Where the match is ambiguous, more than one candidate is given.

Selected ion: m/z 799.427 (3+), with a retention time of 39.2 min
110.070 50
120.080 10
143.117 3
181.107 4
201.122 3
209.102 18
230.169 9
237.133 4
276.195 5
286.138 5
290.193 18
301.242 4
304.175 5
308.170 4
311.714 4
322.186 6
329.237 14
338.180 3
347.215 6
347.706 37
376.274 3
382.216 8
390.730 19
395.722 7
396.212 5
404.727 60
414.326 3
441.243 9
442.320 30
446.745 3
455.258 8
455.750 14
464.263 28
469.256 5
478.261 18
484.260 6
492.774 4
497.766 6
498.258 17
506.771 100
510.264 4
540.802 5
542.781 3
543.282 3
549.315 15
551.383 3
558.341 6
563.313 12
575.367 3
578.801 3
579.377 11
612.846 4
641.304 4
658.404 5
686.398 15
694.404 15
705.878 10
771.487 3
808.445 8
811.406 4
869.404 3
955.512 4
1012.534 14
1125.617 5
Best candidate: [TMT6plex]-VIHDNFGIVEGLMTTVHAIT
Est. probability: 0.99
Other contenders: -
Modified residues: a TMT 6/10/11-plex tag on the N-terminus | Backbone bonds with an ion: 11 of 19 | Measured neutral mass: 2395.259 Da | Residues the ladder does not order: E10-G11, L12-V16, H17-T20
Ions assigned: 110.070: immonium H, 120.080: immonium F, 181.107: internal HA-CO, 201.122: internal TV, 209.102: internal HA, 230.169: intact tag, 237.133: internal VH, 286.138: internal VEG, 290.193: b3^2+, 301.242: a1, 308.170: internal VHA, 322.186: internal HAI, 329.237: b1, 338.180: internal TVH, 347.706: b4^2+, 395.722: b5-H2O^2+, 396.212: b5-NH3^2+, 404.727: b5^2+, 414.326: a2, 441.243: y4, 442.320: b2, 469.256: b6-H2O^2+, 478.261: b6^2+, 497.766: b7-H2O^2+, 498.258: b7-NH3^2+, 506.771: b7^2+, 551.383: a3, 563.313: b8^2+, 579.377: b3, 612.846: b9^2+, 694.404: b4, 705.878: b11^2+, 808.445: b5, 955.512: b6, 1012.534: b7, 1125.617: b8

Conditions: Enzymatic digestion was performed using trypsin. Fragmentation: HCD.